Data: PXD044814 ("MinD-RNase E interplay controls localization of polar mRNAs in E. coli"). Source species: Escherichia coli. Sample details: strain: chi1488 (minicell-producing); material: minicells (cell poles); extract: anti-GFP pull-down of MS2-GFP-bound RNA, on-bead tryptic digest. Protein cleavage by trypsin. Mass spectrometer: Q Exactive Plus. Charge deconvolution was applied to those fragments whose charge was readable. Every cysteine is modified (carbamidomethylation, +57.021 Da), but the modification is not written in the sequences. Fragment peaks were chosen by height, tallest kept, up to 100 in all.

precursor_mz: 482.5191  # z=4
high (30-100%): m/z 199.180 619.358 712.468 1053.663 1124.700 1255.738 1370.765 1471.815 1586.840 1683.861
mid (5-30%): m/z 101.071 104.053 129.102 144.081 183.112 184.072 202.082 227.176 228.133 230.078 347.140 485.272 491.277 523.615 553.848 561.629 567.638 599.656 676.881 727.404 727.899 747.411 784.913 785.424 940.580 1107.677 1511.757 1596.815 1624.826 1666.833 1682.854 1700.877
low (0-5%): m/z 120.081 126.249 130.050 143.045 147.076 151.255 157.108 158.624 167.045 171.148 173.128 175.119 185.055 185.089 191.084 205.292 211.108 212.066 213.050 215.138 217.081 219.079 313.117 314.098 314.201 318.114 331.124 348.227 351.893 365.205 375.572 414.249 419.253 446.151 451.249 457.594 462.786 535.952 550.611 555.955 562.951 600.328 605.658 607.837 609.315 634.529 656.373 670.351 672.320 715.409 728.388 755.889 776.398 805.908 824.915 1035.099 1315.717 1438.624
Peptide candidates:
* LLNDTDMAIIDKRRPR (confidence 99%)
Molecular formula: C81H143N27O25S; Monoisotopic mass: 1926.0469 Da; Mass error: +0.2 ppm; Bonds covered: 11 of 15; From protein: Ribose-phosphate pyrophosphokinase (prs, P0A719); Taxon: Escherichia coli
Peak annotations: 104.053: imm. M, 157.108: y1-H2O, 175.119: y1, 199.180: a2, 202.082: int ND-CO, 217.081: int DT, 227.176: b2, 228.133: int LN, 230.078: int ND, 313.117: int NDT-H2O, 314.201: y7 3+, 318.114: int DMA, 331.124: int NDT, 348.227: y5-NH3 2+, 351.893: y8 3+, 375.572: y9 3+, 414.249: y6 2+, 419.253: y10 3+, 446.151: int NDTD, 457.594: y11 3+, 491.277: y12 3+, 553.848: y9-H2O 2+, 567.638: y14 3+, 672.320: b6, 676.881: y11-H2O 2+, 712.468: y5, 727.404: y12-H2O 2+, 727.899: y12-NH3 2+, 784.913: y13-H2O 2+, 940.580: y7, 1053.663: y8, 1107.677: y9-NH3, 1124.700: y9, 1255.738: y10, 1370.765: y11, 1471.815: y12, 1586.840: y13, 1683.861: y14-NH3, 1700.877: y14